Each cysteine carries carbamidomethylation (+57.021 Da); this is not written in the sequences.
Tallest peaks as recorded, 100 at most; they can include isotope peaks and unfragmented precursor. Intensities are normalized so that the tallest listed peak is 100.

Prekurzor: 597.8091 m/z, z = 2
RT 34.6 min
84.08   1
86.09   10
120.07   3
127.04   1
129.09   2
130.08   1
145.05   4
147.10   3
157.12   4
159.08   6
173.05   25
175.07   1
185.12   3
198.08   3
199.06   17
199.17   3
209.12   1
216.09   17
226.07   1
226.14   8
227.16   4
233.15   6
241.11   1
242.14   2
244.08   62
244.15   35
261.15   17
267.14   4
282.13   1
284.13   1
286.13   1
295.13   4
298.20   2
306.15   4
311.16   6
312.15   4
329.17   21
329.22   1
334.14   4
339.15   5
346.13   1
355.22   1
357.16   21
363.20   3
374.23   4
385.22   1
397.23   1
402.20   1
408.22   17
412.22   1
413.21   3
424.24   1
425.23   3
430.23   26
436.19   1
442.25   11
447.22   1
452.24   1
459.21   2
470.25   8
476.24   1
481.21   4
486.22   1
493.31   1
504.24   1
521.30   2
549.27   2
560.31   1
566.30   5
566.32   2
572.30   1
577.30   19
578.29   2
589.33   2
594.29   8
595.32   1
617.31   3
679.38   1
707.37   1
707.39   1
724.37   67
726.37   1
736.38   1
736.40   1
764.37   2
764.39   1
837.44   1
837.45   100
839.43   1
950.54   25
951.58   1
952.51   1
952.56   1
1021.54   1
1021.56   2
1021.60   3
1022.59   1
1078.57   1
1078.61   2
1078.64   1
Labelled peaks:
86.09  Imm-L/I
120.07  Imm-F
129.09  y1-H2O
147.10  y1
226.14  y2-H2O
244.08  y2
339.15  y3-H2O
357.16  y3
408.22  b3
617.31  y5
Rank 1: YQ[Deamidated]DLGIFLPK (0.90)
PTMs: deamidation on Q2; Elemental formula: C58H87N11O16; Monoisotopic mass: 1193.6332 Da; Error: -24.7 ppm; Bonds covered: 5 of 9; Neutral mass: 1193.604 Da

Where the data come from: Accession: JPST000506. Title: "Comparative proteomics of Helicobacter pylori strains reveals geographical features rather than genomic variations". Experimental condition: organism: Helicobacter pylori. The peptides come from proteins digested with trypsin. Fragment masses are of low resolution, good to about 0.5 m/z.